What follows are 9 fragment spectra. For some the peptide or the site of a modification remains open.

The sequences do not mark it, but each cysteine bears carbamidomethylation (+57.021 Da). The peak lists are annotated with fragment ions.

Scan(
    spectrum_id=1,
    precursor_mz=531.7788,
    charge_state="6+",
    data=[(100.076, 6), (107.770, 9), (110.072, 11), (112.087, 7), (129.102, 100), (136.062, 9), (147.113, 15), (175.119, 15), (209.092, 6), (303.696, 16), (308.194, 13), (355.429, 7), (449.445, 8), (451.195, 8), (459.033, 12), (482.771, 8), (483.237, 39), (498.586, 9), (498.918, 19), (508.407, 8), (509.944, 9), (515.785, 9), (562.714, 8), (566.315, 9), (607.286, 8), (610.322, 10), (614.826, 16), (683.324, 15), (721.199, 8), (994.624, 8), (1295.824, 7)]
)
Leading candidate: no reliable match

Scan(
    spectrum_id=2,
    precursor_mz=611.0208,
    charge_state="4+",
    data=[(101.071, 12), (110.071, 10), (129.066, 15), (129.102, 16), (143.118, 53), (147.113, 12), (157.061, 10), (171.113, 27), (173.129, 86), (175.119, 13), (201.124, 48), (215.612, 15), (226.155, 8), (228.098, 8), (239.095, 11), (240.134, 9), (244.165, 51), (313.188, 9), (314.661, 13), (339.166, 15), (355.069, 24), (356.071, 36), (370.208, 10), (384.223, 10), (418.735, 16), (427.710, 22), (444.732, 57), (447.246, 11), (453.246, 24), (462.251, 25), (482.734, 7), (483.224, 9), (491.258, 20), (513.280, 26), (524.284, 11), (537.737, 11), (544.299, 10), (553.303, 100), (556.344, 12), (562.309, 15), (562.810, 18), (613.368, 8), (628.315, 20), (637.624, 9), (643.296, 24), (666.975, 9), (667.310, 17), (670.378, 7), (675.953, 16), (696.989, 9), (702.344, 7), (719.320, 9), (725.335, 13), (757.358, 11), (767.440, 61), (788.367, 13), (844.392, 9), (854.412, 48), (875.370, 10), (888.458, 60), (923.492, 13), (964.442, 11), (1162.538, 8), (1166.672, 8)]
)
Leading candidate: no confident match

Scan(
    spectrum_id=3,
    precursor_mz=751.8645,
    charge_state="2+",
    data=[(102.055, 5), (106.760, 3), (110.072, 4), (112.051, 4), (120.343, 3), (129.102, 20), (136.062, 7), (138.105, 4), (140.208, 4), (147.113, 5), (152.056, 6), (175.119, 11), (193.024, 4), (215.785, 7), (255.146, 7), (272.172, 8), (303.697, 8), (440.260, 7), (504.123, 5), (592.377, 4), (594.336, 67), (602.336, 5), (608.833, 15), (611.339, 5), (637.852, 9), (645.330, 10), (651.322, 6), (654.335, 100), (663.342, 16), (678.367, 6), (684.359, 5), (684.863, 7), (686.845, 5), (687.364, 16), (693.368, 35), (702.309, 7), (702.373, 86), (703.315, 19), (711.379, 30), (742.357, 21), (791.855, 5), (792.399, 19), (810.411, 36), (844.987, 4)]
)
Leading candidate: no confident match

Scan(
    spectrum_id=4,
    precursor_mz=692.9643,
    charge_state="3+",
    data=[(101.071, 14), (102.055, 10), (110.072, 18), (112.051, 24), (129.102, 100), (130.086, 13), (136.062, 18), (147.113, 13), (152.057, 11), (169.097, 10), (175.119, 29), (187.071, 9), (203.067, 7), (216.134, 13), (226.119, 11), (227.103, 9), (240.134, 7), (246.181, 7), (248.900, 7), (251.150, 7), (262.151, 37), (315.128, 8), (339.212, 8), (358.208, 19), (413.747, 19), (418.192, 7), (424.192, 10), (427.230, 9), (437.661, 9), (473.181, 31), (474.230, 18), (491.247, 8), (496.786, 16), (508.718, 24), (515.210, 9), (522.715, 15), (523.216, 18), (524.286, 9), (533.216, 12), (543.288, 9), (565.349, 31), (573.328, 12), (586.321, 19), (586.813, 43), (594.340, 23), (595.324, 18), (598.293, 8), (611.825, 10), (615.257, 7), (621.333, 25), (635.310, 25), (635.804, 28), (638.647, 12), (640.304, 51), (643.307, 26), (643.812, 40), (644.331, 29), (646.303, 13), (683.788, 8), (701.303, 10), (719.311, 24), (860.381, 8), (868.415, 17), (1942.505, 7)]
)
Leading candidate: unidentified

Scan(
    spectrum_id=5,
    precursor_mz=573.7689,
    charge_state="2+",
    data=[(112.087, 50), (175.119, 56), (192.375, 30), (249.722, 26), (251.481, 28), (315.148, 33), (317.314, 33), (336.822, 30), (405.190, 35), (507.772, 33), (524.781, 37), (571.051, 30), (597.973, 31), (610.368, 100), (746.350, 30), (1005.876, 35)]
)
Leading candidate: unknown

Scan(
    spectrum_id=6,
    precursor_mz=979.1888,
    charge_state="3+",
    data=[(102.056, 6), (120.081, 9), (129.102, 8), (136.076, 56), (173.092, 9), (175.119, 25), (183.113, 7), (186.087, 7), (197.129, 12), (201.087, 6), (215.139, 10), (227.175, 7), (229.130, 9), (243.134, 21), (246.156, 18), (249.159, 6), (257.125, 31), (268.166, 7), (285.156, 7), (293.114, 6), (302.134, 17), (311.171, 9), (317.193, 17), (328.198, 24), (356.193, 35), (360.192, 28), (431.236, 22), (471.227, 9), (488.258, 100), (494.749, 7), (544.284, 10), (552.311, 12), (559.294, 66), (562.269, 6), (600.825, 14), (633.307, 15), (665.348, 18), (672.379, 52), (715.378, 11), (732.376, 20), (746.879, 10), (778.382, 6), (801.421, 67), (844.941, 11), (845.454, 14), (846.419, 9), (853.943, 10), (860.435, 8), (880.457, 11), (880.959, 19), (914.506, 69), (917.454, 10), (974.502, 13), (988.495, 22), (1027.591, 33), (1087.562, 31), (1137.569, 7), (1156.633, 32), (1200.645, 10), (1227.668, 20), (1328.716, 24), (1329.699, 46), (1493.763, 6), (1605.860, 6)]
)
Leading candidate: no peptide assigned

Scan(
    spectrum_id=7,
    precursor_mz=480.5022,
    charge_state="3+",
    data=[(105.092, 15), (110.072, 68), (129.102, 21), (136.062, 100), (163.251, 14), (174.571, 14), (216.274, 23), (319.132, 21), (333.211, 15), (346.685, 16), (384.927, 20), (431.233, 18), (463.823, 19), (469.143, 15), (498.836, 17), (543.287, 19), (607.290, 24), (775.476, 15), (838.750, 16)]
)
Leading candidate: no peptide assigned

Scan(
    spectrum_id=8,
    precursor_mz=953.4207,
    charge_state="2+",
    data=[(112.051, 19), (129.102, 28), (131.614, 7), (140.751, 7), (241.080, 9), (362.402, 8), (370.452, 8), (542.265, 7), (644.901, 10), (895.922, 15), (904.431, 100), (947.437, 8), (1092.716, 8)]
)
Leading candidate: unidentified

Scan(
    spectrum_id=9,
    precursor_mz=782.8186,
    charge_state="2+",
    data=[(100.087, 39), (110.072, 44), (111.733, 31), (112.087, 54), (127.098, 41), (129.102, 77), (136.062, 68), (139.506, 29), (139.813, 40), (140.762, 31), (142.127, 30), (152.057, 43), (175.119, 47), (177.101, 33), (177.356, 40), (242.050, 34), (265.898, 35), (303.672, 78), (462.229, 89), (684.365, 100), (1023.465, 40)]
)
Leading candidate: unknown

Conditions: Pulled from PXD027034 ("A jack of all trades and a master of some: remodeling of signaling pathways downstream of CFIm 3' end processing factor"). The specimen is from Homo sapiens. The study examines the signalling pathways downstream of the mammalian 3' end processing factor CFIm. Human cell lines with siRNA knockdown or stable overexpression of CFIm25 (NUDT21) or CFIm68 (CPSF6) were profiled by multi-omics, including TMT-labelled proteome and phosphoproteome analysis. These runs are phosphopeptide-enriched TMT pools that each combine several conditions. The experiment used Q Exactive HF as its mass spectrometer.